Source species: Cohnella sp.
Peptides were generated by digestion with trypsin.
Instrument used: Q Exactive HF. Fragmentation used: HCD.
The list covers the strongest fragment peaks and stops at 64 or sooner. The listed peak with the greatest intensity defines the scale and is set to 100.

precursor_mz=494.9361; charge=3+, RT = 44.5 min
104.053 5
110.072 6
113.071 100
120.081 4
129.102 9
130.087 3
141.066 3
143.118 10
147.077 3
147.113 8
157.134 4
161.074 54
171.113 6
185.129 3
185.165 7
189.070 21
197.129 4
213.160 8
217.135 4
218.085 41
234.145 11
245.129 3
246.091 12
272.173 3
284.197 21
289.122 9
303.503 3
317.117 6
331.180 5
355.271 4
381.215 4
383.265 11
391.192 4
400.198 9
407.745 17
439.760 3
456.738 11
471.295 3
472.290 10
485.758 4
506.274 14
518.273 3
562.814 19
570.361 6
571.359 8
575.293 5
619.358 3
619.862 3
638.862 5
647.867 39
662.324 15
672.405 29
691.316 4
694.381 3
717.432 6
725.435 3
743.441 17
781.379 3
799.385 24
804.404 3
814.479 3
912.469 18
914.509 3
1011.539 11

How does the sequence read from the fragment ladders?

At charge 3+, a precursor m/z of 494.9361 gives a neutral mass of 1481.786 Da.

y ions: C-terminus first, starting mass water plus a proton (19.018):
y1 147.113: +128.095 = K
y2 234.145: +87.032 = S
y3 381.215: +147.070 = F
y4 518.273: +137.058 = H
y5 575.293: +57.020 = G
y6 662.324: +87.031 = S
y7 799.385: +137.061 = H
y8 912.469: +113.084 = L/I
y9 1011.539: +99.070 = V
The gap from the last y ion to the whole peptide (MH+) is 471.25, which corresponds to an open gap

b series | from N-terminus | start H+ (1.007):
b2 189.070: +188.063 = a gap that fits G + M, or S + T (order open)
b3 246.091: +57.021 = G

The complement of y 1011.539 lies 226.17 from b 246.091: tentatively L/I + L/I

These singly charged ions give only part of the sequence: [gap 188.063]G[gap 226.17]VLHSGHFSK. L = Leu or Ile.

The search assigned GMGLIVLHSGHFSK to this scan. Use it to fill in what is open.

188.063 Da is GM, whose residues add up to 188.062.
226.17 Da is LI, whose residues add up to 226.168.
Calculated mass 1481.781 Da; observed 1481.786 Da.

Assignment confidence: secure, 99%
Peak labels: y1 at 147.113 | y2 at 234.145 | y3 at 381.215 | y4 at 518.273 | y5 at 575.293 | y6 at 662.324 | y7 at 799.385 | y7(2+) at 400.198 | y8 at 912.469 | y8(2+) at 456.738 | y9 at 1011.539 | y9(2+) at 506.274 | y10(2+) at 562.814 | y11(2+) at 619.358 | y12(2+) at 647.867 | b2 at 189.070 | b3 at 246.091 | y1-H2O at 129.102 | y1-NH3 at 130.087 | y7-H2O at 781.379 | y7-H2O(2+) at 391.192 | y12-H2O(2+) at 638.862 | a2 at 161.074 | internal GL-CO at 143.118 | internal GL at 171.113 | internal IV-CO at 185.165 | internal IV at 213.160 | internal GLI at 284.197 | internal GLIV at 383.265 | imm M at 104.053 | imm H at 110.072 | imm F at 120.081 | y11(2+) 13C at 619.862
Likely interfering peptide: SSPFVINPK, charge 2, m/z 494.78; its peaks: y4 at 471.295 | y5 at 570.361 | y6 at 717.432 | y7 at 814.479